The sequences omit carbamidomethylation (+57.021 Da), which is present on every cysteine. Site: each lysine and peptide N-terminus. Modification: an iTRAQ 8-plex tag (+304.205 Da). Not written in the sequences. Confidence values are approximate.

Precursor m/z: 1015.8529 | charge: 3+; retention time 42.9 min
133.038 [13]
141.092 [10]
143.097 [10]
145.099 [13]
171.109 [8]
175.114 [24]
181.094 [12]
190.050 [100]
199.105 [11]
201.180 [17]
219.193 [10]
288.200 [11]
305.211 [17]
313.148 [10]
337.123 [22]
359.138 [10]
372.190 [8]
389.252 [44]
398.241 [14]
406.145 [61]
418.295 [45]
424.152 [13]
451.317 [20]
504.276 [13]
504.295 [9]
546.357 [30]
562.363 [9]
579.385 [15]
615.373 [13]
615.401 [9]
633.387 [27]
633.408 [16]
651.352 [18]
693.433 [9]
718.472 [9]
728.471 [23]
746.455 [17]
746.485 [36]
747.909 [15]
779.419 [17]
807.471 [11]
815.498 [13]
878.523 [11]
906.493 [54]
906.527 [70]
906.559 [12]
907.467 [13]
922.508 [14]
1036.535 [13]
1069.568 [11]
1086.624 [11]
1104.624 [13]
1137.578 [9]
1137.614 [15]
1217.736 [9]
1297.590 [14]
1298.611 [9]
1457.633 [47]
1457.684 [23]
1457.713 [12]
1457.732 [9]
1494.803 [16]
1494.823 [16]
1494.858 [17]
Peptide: IQSLCPTITGNVCCTEQQFDTLR [confident]
Chemical formula: C120[13C]7H209N36[15N]O43S3 | Backbone bonds with an ion: 14 of 22 | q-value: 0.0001
Annotated peaks: 288.20 y2, 305.21 intact tag, 359.14 int. CPT, 372.19 int. TGNV, 389.25 y3, 418.30 b1, 504.28 y4, 546.36 b2, 615.37 b3-H2O, 633.39 b3, 651.35 y5, 728.47 b4-H2O, 746.49 b4, 779.42 y6, 906.49 b5, 907.47 y7, 1104.62 b7, 1297.59 y10, 1457.63 y11

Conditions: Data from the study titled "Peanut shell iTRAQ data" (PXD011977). This sample is of Arachis hypogaea origin. Experimental condition: run type: fraction series; material: shell; extract: high-pH reversed-phase peptide fraction; itraq channels: mixed treatment conditions. The protease here was trypsin. Instrument used: TripleTOF 5600.